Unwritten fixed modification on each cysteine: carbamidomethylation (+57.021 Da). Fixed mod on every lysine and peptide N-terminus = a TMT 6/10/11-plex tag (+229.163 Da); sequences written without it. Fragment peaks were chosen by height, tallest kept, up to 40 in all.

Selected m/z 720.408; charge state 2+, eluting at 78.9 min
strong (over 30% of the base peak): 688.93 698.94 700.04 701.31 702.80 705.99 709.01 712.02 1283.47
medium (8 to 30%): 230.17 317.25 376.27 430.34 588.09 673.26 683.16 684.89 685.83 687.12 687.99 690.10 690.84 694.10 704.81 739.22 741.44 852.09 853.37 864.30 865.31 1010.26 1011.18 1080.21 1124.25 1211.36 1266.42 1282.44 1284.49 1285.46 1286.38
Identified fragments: b1 at 317.25 | b2 at 430.34 | b4 at 588.09 | b5 at 701.31 | y6 at 739.22 | b6 at 864.30 | y9 at 1010.26
Rank 1: SLGTLYSQVSR
How sure: confident, 99%
Mods: only the fixed ones; Elemental formula: C60[13C]4H107N16[15N]O20; Monoisotopic mass: 1438.7983 Da; Bonds covered: 5 of 10; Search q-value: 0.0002; Protein match: AP-4 complex accessory subunit RUSC1 (RUSC1, Q9BVN2); Residues: 575-585; Observed mass: 1438.801 Da; Stretches of unproven order: G3-T4, S7-R11

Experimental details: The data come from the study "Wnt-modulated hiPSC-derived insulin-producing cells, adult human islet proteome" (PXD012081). Sampled organism(s): Homo sapiens. Sample details: run type: fraction series; material: hiPSC-derived pancreatic endocrine cells and adult pancreatic islets (mixed in TMT pool); extract: basic pH reversed-phase peptide fraction. enzyme=trypsin. Acquisition: CID on Orbitrap Fusion. Fragment tolerance: 0.5 m/z.